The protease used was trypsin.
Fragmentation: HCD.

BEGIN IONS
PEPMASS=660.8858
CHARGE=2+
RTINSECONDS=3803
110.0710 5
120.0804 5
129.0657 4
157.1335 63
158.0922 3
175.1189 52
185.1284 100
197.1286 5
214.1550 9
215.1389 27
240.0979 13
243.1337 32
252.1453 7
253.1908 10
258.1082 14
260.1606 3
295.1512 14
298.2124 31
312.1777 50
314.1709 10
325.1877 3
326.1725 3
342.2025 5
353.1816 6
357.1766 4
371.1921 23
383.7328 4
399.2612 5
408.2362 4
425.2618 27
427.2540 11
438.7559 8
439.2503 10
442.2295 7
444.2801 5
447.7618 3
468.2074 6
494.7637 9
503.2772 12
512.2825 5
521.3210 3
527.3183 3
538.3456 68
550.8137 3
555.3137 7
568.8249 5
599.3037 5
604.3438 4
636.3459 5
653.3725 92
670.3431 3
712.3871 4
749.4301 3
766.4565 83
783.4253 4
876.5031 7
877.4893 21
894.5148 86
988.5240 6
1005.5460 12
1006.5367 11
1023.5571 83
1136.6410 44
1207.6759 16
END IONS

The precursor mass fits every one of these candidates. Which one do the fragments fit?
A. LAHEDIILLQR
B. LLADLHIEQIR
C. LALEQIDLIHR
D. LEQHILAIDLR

C fits best.

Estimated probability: 99%
Peaks accounted for: imm H (110.0710), a(2) (157.1335), y(1)-NH3 (158.0922), y(1) (175.1189), b(2) (185.1284), int. LE-CO (215.1389), int. EQ-H2O (240.0979), int. LE (243.1337), int. EQ (258.1082), y(2)-NH3 (295.1512), b(3) (298.2124), y(2) (312.1777), int. ALE (314.1709), int. IDL (342.2025), int. LEQ-H2O (353.1816), int. QID (357.1766), int. LEQ (371.1921), y(6)++ (383.7328), a(4) (399.2612), y(3)-NH3 (408.2362), y(3) (425.2618), b(4) (427.2540), y(7)-H2O++ (438.7559), y(7)-NH3++ (439.2503), int. ALEQ (442.2295), y(7)++ (447.7618), y(8)-H2O++ (503.2772), y(8)++ (512.2825), y(4)-NH3 (521.3210), a(5) (527.3183), y(4) (538.3456), b(5) (555.3137), y(9)++ (568.8249), y(10)++ (604.3438), y(5)-NH3 (636.3459), y(5) (653.3725), y(6)-NH3 (749.4301), y(6) (766.4565), b(7) (783.4253), y(7)-H2O (876.5031), y(7)-NH3 (877.4893), y(7) (894.5148), y(8)-H2O (1005.5460), y(8)-NH3 (1006.5367), y(8) (1023.5571), y(9) (1136.6410), y(10) (1207.6759)